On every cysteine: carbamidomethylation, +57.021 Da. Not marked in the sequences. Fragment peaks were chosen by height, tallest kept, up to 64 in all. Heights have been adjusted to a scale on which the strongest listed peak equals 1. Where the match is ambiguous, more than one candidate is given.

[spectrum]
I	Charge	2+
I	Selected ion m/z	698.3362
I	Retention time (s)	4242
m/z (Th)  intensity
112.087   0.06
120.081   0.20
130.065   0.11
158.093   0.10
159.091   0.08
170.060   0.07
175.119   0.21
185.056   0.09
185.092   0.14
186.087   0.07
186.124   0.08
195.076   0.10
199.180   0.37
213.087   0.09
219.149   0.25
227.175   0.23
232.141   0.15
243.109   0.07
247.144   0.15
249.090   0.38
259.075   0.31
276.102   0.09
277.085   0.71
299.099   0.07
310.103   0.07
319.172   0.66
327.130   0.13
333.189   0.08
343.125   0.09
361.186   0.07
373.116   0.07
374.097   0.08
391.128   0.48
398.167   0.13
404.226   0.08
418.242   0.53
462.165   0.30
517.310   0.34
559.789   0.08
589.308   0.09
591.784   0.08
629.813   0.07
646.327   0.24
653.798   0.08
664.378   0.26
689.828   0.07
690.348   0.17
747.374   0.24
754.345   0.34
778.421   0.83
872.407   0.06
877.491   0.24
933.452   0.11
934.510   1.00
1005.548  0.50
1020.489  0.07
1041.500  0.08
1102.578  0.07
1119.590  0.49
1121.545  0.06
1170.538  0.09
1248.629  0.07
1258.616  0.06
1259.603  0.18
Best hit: M[Oxidation]ENAGVNFVVSGR
ID confidence: 99%
Modified residues: oxidation on M1
Formula: C58H94N18O20S
Explained intensity: 69%
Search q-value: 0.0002
From protein: Trinucleotide repeat-containing gene 6B protein (TNRC6B, Q9UPQ9)
Species: Homo sapiens
Measured neutral mass: 1394.658 Da
Stretches of unproven order: none
Peak assignments: y1 (175.119), y2 (232.141), y3 (319.172), y4 (418.242), y5 (517.310), y6 (664.378), y7 (778.421), y8 (877.491), y9 (934.510), y10 (1005.548), y11 (1119.590), y12 (1248.629), b2 (277.085), b3 (391.128), b4 (462.165), y1-NH3 (158.093), b2-CH4SO (213.087), b2-H2O (259.075), b3-CH4SO (327.130), b3-H2O (373.116), b4-CH4SO (398.167), a2 (249.090), prec-NH3^2+ (689.828), int. NA (186.087), int. FV-CO (219.149), int. NAG (243.109), int. FV (247.144), int. VNF (361.186), imm. R-NH3 (112.087), imm. F (120.081)

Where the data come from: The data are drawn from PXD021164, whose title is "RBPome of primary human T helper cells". Taxon: Homo sapiens. The digestion used trypsin. Recorded with HCD fragmentation (instrument: Q Exactive HF).